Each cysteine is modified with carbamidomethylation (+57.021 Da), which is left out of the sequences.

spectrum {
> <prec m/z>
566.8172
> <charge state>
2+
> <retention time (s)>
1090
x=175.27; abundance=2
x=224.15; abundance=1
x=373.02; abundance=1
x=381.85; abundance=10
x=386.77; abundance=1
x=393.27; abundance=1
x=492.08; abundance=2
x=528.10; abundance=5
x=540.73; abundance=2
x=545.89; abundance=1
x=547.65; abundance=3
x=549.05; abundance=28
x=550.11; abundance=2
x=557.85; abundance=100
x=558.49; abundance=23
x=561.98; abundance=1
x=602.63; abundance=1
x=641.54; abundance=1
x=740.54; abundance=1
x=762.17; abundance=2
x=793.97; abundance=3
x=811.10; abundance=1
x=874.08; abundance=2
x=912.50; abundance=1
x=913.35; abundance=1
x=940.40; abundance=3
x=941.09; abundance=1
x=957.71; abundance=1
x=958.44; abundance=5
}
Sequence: QLENRVAFR (prob. 0.99)
Modified residues: none; Molecular formula: C49H81N17O14; Theoretical neutral mass: 1131.6149 Da; Precursor mass error: +4.4 ppm; Matched intensity: 57%; Source protein: Small ribosomal subunit protein uS3 (rpsC, A0A2T5IP89); Species: Trichococcus patagoniensis; Precursor neutral mass: 1131.620 Da
Peak assignments: {"y6 2+": 381.85, "precursor-H2O 2+": 557.85, "b8-H2O": 940.40, "b8": 958.44}

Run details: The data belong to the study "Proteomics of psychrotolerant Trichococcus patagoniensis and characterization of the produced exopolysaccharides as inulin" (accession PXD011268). The sample was taken from Trichococcus patagoniensis. Conditions of this sample: strain: DSM 18806T; material: cells; treatment: growth at 0 °C; extract: French press lysate, in-gel tryptic digest; fraction: gel slice d. The sample was digested using trypsin. Instrument: LTQ Orbitrap, CID. Expect fragment mass errors of up to 0.5 m/z.